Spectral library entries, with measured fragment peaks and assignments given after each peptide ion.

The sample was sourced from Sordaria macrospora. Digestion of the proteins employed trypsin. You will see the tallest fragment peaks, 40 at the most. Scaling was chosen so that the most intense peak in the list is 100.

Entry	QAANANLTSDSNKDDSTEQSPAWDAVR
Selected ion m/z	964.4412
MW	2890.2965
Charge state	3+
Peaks
- 200.096 : 12
- 226.119 : 4
- 254.113 : 6 b3-NH3
- 271.139 : 10 b3
- 345.224 : 24 y3
- 368.156 : 11 b4-NH3
- 438.208 : 5 b5-H2O
- 439.193 : 27 b5-NH3
- 460.250 : 10 y4
- 536.212 : 6
- 553.239 : 9 b6-NH3
- 646.332 : 11 y5
- 665.342 : 5 b7-H2O
- 666.322 : 20 b7-NH3
- 717.366 : 8 y6
- 814.420 : 100 y7
- 901.453 : 59 y8
- 958.771 : 8 precursor-NH3+++
- 968.430 : 6 b10-H2O
- 1012.489 : 6 y9-NH3
- 1013.470 : 4
- 1029.509 : 35 y9
- 1054.453 : 5 y19++
- 1054.964 : 8 y19++ M+1
- 1158.555 : 18 y10
- 1161.512 : 4 y21++
- 1219.050 : 10
- 1254.568 : 7
- 1259.601 : 9 y11
- 1311.621 : 12
- 1338.586 : 4
- 1346.625 : 15 y12
- 1347.081 : 8
- 1461.652 : 12 y13
- 1576.691 : 9 y14
- 1577.684 : 9 y14 M+1
- 1580.655 : 4
- 1581.684 : 6
- 1905.830 : 8 y17
- 2208.958 : 25 y20
Confidence in the match: secure

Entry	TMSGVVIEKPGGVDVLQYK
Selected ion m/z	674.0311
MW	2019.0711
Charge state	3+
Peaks
- 147.113 : 4 y1
- 157.097 : 68 int GV
- 185.165 : 8 int VI-CO
- 196.359 : 5
- 205.100 : 51 a2
- 213.160 : 7 int VI
- 233.095 : 21 b2
- 240.134 : 24 int EK-H2O
- 244.129 : 19 int SGV
- 256.166 : 4 int GVV
- 258.145 : 5 int EK
- 310.176 : 12 y2
- 327.167 : 3
- 342.202 : 4 int VIE
- 343.198 : 17 int SGVV
- 359.138 : 4 b4-H2O
- 421.209 : 4 y3-NH3
- 448.223 : 5
- 456.284 : 5
- 458.205 : 7 b5-H2O
- 551.320 : 7 y4
- 602.842 : 7
- 650.387 : 8 y5
- 667.360 : 4
- 723.905 : 4
- 765.408 : 4 y6
- 766.408 : 9
- 772.933 : 6 y14++
- 773.438 : 13
- 851.476 : 5
- 894.998 : 19
- 921.487 : 5 y8
- 929.476 : 5
- 978.519 : 8 y9
- 1075.579 : 100 y10
- 1077.573 : 4
- 1203.668 : 9 y11
- 1332.701 : 8 y12
- 1445.785 : 13 y13
- 1787.986 : 16 y17
Confidence in the match: secure

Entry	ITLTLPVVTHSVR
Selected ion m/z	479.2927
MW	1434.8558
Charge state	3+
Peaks
- 142.123 : 8
- 152.107 : 2
- 169.133 : 12
- 175.119 : 2 y1
- 187.144 : 30 a2
- 197.128 : 18 b2-H2O
- 211.144 : 1 int LP
- 215.139 : 17 b2
- 296.197 : 3 int PVV
- 298.175 : 7 int TLT-H2O
- 300.166 : 1 y5++
- 310.212 : 5 b3-H2O
- 316.185 : 4 int TLT
- 349.699 : 3 y6++
- 361.218 : 3 y3
- 383.266 : 1
- 399.234 : 2 y7++
- 411.260 : 3 b4-H2O
- 498.277 : 6 y4
- 554.822 : 1 y10++
- 599.326 : 15 y5
- 698.394 : 23 y6
- 797.459 : 9 y7
- 876.495 : 2 y8-H2O
- 894.514 : 100 y8
- 1007.600 : 12 y9
- 1108.649 : 4 y10
- 1109.637 : 1
Confidence in the match: secure

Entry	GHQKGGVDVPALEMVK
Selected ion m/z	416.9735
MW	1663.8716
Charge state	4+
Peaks
- 120.081 : 21
- 129.102 : 28 y1-H2O
- 130.086 : 20 y1-NH3
- 136.075 : 14
- 141.102 : 11 int PA-CO
- 147.112 : 35 y1
- 169.096 : 15 int PA
- 177.101 : 7
- 178.060 : 8
- 187.107 : 7
- 195.087 : 34 b2
- 203.121 : 9
- 215.138 : 5 int LE-CO
- 233.095 : 8 int EM-CO
- 243.132 : 21 int LE
- 246.181 : 26 y2
- 261.090 : 16 int EM
- 301.838 : 7
- 323.145 : 6 b3
- 332.678 : 7 b7++
- 374.173 : 14 int LEM
- 377.219 : 25 y3
- 394.224 : 6 y7++
- 430.722 : 9 b9-H2O++
- 488.254 : 41 b10++
- 506.262 : 49 y4
- 523.770 : 12 b11++
- 557.268 : 5
- 619.346 : 50 y5
- 622.266 : 5
- 623.260 : 8
- 664.344 : 10 b7
- 690.385 : 21 y6
- 733.378 : 11
- 761.370 : 18 b8-H2O
- 779.378 : 97 b8
- 850.449 : 40 a9
- 876.430 : 20
- 878.447 : 100 b9
- 947.464 : 30
Confidence in the match: secure